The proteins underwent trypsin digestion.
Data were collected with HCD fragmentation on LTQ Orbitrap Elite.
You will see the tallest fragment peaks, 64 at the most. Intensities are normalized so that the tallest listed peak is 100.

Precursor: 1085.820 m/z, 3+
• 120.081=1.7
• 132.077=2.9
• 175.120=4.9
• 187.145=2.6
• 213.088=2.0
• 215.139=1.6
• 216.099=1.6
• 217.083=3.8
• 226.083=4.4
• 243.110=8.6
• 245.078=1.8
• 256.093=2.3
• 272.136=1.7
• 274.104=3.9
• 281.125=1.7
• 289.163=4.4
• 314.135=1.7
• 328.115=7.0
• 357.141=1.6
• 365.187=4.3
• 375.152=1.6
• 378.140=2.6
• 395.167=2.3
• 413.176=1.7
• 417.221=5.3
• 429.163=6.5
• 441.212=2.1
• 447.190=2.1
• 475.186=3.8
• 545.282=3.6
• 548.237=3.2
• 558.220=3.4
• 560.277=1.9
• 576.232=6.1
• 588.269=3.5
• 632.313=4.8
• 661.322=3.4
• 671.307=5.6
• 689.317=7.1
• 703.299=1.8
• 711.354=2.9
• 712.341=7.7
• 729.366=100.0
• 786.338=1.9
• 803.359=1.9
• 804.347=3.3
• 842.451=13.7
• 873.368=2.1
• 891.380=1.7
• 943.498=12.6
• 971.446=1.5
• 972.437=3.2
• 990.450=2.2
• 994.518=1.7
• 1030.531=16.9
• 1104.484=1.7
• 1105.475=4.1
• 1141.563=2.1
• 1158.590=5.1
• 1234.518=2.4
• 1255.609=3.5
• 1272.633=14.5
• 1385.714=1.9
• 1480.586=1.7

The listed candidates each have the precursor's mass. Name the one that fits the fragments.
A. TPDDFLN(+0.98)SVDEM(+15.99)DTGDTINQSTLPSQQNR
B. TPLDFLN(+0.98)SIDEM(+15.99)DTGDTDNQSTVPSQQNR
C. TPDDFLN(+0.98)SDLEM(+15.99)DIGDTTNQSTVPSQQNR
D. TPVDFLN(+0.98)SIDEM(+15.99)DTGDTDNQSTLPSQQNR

A. The b and y ion matches total 22 for A, 7 for B, 13 for C and 14 for D.

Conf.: 95%
Interpreted peaks:
mz,ion
120.081,F immonium
175.120,y1
187.145,int(TI-CO)
213.088,int(PD)
215.139,int(TI)
216.099,int(QS)
217.083,int(DT)
243.110,int(NQ)
245.078,int(DE)
256.093,int(DTG-H2O)
272.136,y2-NH3
274.104,int(DTG)
289.163,y2
314.135,b3
328.115,int(PDD)
365.187,y6^2
375.152,int(TGDT)
417.221,y3
429.163,b4
441.212,int(PSQQ)
475.186,int(PDDF)
545.282,y4
548.237,a5
558.220,b5-H2O
576.232,b5
588.269,int(PDDFL)
632.313,y5
661.322,a6
671.307,b6-H2O
689.317,b6
703.299,int(PDDFLN(+0.98))
711.354,y6-H2O
712.341,y6-NH3
729.366,y6
786.338,b7-H2O
804.347,b7
842.451,y7
873.368,b8-H2O
891.380,b8
943.498,y8
972.437,b9-H2O
990.450,b9
1030.531,y9
1105.475,b10
1141.563,y10-NH3
1158.590,y10
1234.518,b11
1255.609,y11-NH3
1272.633,y11
1385.714,y12